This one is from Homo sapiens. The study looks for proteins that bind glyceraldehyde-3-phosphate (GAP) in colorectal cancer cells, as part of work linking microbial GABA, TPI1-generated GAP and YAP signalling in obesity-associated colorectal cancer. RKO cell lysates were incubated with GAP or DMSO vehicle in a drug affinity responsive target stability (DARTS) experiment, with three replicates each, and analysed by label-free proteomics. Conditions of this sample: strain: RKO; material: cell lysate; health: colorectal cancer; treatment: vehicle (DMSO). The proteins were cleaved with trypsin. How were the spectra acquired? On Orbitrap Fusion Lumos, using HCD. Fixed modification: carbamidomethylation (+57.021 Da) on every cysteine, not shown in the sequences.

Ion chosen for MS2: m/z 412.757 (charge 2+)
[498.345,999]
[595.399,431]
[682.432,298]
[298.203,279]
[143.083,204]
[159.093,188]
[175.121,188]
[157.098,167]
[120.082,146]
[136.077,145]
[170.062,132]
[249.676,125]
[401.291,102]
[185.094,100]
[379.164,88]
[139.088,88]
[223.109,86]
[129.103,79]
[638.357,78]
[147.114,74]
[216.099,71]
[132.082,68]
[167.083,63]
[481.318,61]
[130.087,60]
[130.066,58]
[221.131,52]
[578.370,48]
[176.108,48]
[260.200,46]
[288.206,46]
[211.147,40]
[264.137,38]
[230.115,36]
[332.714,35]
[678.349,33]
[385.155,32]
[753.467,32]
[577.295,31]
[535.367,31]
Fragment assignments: 175.121 is y1 +R, 288.206 is y2 +L, 401.291 is y3 +L, 498.345 is y4 +P, 249.676 is y4 2+, 595.399 is y5 +P, 298.203 is y5 2+, 682.432 is y6 +S, 753.467 is y7 +A, 143.083 is b2 +AA, 230.115 is b3 +S, 481.318 is y4-NH3, 578.370 is y5-NH3, 332.714 is y6-H2O 2+, 157.098 is internal SP-CO, 167.083 is internal SP-H2O, 185.094 is internal SP, 211.147 is internal PL
Suggested sequence: AASPPLLR (confidence 99%)
Chemical formula: C37H65N11O10
Calculated mass: 823.4916 Da
Matched intensity: 66%
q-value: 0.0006
From protein: Synaptic vesicle membrane protein VAT-1 homolog (VAT1, Q99536)
Species: Homo sapiens
Measured neutral mass: 823.499 Da
Cleavage: one end was not made by the enzyme